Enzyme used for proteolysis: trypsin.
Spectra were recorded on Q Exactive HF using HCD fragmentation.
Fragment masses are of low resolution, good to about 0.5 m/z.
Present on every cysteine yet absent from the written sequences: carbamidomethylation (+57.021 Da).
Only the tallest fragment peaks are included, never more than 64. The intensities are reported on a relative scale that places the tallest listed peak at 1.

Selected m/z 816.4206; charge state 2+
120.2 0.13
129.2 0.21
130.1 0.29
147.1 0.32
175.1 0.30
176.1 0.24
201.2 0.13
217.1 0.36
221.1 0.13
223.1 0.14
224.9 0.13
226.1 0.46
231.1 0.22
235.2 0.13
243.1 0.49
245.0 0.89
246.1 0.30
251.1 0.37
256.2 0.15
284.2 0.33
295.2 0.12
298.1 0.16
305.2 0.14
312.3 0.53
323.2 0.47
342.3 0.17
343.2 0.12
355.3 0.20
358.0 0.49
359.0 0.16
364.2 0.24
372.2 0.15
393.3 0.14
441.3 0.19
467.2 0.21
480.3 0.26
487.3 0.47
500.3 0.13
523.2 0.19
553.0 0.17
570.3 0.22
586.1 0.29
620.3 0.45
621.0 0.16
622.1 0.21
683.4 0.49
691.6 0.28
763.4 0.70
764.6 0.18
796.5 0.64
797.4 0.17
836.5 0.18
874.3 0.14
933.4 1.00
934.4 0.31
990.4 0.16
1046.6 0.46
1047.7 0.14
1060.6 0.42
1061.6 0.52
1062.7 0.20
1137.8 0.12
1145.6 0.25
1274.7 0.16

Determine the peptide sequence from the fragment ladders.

Precursor: m/z 816.4206; charge: 2+; neutral mass: 1630.827 Da.

Reading the y ions from the C-terminus, with water plus a proton (19.018) as the start:
y1 175.1: +156.1 = R
y2 312.3: +137.2 = H
y3 441.3: +129.0 = E
y4 570.3: +129.0 = E
y5 683.4: +113.1 = L/I
y6 796.5: +113.1 = L/I
y7 933.4: +136.9 = H
y8 1046.6: +113.2 = L/I
y9 1145.6: +99.0 = V
y10 1274.7: +129.1 = E
Subtracting the last y ion from MH+: 357.1 = a gap, left open

In the b series, reading runs from the N-terminus and begins at a proton (1.007):
b2 245.0: +244.0 = a gap (could be D + E, or F + P, or L/I + M, or M(+15.99) + P, in either order)
b3 358.0: +113.0 = L/I
b4 487.3: +129.3 = E
b5 586.1: +98.8 = V
b7 836.5: +250.4 = a gap (could be H + L/I, or S + Y, in either order)

So far the sequence reads [244.0]LEVLHLLEEHR, with masses in place of the unread parts. Any L could be I.

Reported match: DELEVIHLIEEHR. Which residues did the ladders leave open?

DE weighs 244.070, for the gap of 244.0.
The whole peptide comes to 1630.831 Da, against 1630.827 measured.

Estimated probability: 99%
Ions assigned: 175.1 [y1+], 217.1 [a2+], 245.0 [b2+], 295.2 [y2-NH3+], 312.3 [y2+], 358.0 [b3+], 359.0 [b3+ iso1], 441.3 [y3+], 467.2 [y7++], 487.3 [b4+], 570.3 [y4+], 586.1 [b5+], 683.4 [y5+], 796.5 [y6+], 797.4 [y6+ iso1], 836.5 [b7+], 933.4 [y7+], 934.4 [y7+ iso1], 1046.6 [y8+], 1047.7 [y8+ iso1], 1145.6 [y9+], 1274.7 [y10+]